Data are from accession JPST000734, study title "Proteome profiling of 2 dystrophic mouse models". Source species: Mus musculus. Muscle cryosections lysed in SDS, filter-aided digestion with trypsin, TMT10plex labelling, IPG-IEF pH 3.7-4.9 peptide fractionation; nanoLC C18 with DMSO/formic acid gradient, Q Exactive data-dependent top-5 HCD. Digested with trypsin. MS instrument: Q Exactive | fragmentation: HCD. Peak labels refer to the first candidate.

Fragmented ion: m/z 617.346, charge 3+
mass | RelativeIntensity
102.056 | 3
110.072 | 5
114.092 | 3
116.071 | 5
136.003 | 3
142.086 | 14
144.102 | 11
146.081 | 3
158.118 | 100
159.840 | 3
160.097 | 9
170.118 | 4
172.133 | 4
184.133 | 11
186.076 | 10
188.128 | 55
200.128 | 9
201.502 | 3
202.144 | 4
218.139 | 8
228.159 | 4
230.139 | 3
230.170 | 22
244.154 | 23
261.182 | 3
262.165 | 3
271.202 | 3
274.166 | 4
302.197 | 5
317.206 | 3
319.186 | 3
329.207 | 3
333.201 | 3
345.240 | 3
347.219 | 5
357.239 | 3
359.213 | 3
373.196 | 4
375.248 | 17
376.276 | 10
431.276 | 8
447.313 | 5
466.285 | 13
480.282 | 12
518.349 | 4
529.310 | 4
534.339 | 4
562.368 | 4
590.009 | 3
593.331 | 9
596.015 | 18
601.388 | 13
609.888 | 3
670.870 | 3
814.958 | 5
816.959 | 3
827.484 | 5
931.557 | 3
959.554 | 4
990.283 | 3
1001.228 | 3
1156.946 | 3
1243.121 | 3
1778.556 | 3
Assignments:
mz,ion
102.06,Imm-E
230.17,intact tag
333.20,y4++
359.21,b1+
376.28,y1+
447.31,y2+
480.28,b4++
518.35,y3+
593.33,b6++
596.02,parent-CH4SO+++
601.39,y4-CH4SO+
827.48,y6-CH4SO+
931.56,a4+
959.55,b4+
Plausible peptides:
1. (tmt)-EK(tmt)NEPEM(ox)AAK(tmt), 90%
Modified residues: a TMT 6/10/11-plex tag on the N-terminus, a TMT 6/10/11-plex tag on K2, oxidation on M7 and a TMT 6/10/11-plex tag on K10
Chemical formula: C71[13C]12H139N16[15N]3O25S
Share of listed intensity explained: 21%
Backbone bonds with an ion: 6 of 9
Protein: Alpha-2-macroglobulin receptor-associated protein (Lrpap1, P55302)
Position in protein: 41-50
Organism: Mus musculus
Neutral mass: 1849.016 Da